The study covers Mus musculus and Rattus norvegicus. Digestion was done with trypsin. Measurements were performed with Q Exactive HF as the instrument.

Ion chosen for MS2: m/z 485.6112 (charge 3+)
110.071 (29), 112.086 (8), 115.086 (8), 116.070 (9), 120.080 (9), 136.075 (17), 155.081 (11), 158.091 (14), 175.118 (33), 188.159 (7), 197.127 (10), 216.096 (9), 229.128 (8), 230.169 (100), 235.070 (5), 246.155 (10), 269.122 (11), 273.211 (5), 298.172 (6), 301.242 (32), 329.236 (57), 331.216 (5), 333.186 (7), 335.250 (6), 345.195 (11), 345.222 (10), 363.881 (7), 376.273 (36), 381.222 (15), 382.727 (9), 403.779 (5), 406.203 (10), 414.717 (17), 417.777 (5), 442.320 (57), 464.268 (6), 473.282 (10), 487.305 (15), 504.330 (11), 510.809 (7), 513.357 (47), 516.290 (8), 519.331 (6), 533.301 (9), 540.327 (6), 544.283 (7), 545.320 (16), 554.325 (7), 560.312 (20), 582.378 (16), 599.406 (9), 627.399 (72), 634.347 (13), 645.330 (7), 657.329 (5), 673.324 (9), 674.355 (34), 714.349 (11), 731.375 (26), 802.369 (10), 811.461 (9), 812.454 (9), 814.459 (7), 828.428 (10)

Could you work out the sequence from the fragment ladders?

With m/z 485.6112 and charge 3+, the precursor has a neutral mass of 1453.812 Da.

y series, read from the C-terminus, starting from water plus a proton (19.018):
y1 175.118: +156.100 = R
y2 246.155: +71.037 = A
y3 345.222: +99.067 = V
y4 473.282: +128.060 = Q
y5 560.312: +87.030 = S
y6 674.355: +114.043 = N
y7 731.375: +57.020 = G
y8 828.428: +97.053 = P
Subtract the last y ion from the whole peptide (MH+): 626.39 = a stretch of undetermined residues

With a proton (1.007) as the starting point, the b ladder from the N-terminus reads:
b1 329.236: +328.229 = V with the terminal +229.16
b2 442.320: +113.084 = L/I
b3 513.357: +71.037 = A
b4 627.399: +114.042 = N

Result: [TMT6plex]-VLANPGNSQVAR, 1453.820 Da (calculated). Telling L from I takes more than these masses.

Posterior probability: 99%
Peaks accounted for:
  175.12 y1+
  246.16 y2+
  345.22 y3+
  473.28 y4+
  560.31 y5+
  674.36 y6+
  731.38 y7+
  828.43 y8+
  414.72 y8++
  329.24 b1+
  442.32 b2+
  513.36 b3+
  627.40 b4+
  158.09 y1-NH3+
  229.13 y2-NH3+
  657.33 y6-NH3+
  714.35 y7-NH3+
  406.20 y8-NH3++
  301.24 a1+
  599.41 a4+
  155.08 internal-PG
  216.10 internal-SQ
  269.12 internal-NPG
  112.09 Imm-R-NH3
  230.17 cleaved tag